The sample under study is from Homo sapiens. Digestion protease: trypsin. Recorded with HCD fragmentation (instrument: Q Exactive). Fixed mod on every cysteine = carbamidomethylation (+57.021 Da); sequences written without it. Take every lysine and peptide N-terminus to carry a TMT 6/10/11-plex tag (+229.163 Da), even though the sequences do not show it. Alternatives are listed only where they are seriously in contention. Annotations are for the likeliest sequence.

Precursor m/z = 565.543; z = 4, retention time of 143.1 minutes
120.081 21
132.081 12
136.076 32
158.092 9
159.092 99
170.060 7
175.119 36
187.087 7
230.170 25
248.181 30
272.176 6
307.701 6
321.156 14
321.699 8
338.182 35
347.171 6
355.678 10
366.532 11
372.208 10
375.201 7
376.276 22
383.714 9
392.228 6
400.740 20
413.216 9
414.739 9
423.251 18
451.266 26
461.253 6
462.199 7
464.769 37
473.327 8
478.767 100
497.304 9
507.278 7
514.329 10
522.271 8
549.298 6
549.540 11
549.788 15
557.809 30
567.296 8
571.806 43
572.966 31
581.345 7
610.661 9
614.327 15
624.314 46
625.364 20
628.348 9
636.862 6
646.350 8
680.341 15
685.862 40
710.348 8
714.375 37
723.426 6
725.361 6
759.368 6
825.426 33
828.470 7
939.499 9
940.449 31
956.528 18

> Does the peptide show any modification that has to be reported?
Yes. To report: oxidation on M11.

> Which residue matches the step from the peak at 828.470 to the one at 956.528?
The interval measures 128.058 and matches glutamine (Q), residue mass 128.059.

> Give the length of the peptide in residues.
15 residues long.

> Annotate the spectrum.
136.076,imm Y
158.092,y1-NH3
159.092,imm W
175.119,y1
230.170,cleaved tag
321.156,y2-NH3
321.699,b3++
338.182,y2
414.739,b4++
451.266,y3
478.767,b5++
497.304,b2-NH3
514.329,b2
549.540,prec-CH4SO++++
549.788,prec-CH4SO++++ isotope
571.806,b6++
614.327,y4
625.364,b3-NH3
628.348,b7++
685.862,b8++
714.375,b9++
825.426,y7-CH4SO
828.470,b4
939.499,b5-NH3
940.449,y8-CH4SO
956.528,b5

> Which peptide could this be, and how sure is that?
{"RQQWQWIDGAM[+15.9949]YLYR": "90%"}

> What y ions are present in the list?
y1, y2, y3 and y4.